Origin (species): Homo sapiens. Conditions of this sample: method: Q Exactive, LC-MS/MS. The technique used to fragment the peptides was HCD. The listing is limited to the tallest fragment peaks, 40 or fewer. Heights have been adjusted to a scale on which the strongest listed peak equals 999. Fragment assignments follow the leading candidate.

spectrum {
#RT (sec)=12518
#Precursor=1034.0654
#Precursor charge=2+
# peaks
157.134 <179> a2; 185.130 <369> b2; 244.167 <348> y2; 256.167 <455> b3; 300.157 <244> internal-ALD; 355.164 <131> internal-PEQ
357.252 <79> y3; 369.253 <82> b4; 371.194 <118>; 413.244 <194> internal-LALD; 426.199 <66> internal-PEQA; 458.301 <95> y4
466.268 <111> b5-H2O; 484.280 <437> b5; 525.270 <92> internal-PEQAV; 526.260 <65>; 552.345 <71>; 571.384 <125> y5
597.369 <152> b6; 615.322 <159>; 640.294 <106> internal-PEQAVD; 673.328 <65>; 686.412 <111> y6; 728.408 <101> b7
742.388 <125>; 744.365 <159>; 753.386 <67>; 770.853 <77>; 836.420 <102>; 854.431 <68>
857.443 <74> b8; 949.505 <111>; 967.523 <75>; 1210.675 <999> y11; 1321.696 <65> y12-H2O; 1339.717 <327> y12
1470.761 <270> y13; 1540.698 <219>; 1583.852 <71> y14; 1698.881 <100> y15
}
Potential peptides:
* ALALDLMEPEQAVDLTLPK (prob. 0.99)
Elemental formula: C92H155N21O30S
Monoisotopic mass: 2066.0969 Da
Precursor error: +9.3 ppm
Intensity explained: 78%
Species: Homo sapiens
Stretches of unproven order: A1-L2, P9-V13, P18-K19